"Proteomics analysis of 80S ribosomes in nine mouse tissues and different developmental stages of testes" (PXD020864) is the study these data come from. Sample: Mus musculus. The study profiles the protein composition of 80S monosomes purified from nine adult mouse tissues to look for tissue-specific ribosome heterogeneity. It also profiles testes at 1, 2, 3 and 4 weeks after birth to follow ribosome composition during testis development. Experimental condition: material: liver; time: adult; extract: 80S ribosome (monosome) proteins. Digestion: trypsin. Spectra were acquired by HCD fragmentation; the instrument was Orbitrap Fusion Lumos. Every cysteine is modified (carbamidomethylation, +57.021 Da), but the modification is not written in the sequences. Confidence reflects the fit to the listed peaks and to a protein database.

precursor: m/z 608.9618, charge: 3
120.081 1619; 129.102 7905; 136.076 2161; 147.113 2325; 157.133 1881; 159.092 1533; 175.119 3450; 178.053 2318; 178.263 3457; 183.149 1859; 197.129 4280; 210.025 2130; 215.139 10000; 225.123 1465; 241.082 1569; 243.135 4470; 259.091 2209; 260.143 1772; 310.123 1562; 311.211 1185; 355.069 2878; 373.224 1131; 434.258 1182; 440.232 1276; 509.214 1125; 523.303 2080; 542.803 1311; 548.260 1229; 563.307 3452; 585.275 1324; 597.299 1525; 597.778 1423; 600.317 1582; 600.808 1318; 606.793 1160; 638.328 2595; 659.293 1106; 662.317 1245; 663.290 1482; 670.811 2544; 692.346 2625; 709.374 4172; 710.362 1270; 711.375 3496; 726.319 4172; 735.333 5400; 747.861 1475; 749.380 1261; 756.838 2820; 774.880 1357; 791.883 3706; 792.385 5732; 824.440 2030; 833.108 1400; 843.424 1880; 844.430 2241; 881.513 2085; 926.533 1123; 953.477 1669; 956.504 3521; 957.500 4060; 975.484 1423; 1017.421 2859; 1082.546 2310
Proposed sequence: EIIEEEEEINYMKR
Assignment confidence: 0.99
Not ruled out: none
Chemical formula: C78H125N19O29S; Calculated monoisotopic mass: 1823.8611 Da; Mass error: +1.3 ppm; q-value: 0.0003; Organism: Mus musculus
Matched peaks:
120.081 1619 unknown; 129.102 7905 unknown; 136.076 2161 imm(Y); 147.113 2325 unknown; 157.133 1881 unknown; 159.092 1533 unknown; 175.119 3450 y1; 178.053 2318 unknown; 178.263 3457 unknown; 183.149 1859 unknown; 197.129 4280 unknown; 210.025 2130 unknown; 215.139 10000 a2; 225.123 1465 b2-H2O; 241.082 1569 unknown; 243.135 4470 b2; 259.091 2209 unknown; 260.143 1772 unknown; 310.123 1562 unknown; 311.211 1185 unknown; 355.069 2878 unknown; 373.224 1131 unknown; 434.258 1182 y3; 440.232 1276 unknown; 509.214 1125 unknown; 523.303 2080 unknown; 542.803 1311 unknown; 548.260 1229 unknown; 563.307 3452 unknown; 585.275 1324 unknown; 597.299 1525 unknown; 597.778 1423 y9-NH3++; 600.317 1582 unknown; 600.808 1318 unknown; 606.793 1160 unknown; 638.328 2595 unknown; 659.293 1106 unknown; 662.317 1245 unknown; 663.290 1482 unknown; 670.811 2544 y10++; 692.346 2625 unknown; 709.374 4172 unknown; 710.362 1270 unknown; 711.375 3496 y5; 726.319 4172 y11-H2O++; 735.333 5400 y11++; 747.861 1475 unknown; 749.380 1261 unknown; 756.838 2820 unknown; 774.880 1357 unknown; 791.883 3706 y12++; 792.385 5732 y12++ M+1; 824.440 2030 y6; 833.108 1400 unknown; 843.424 1880 unknown; 844.430 2241 unknown; 881.513 2085 unknown; 926.533 1123 unknown; 953.477 1669 y7; 956.504 3521 unknown; 957.500 4060 unknown; 975.484 1423 unknown; 1017.421 2859 unknown; 1082.546 2310 y8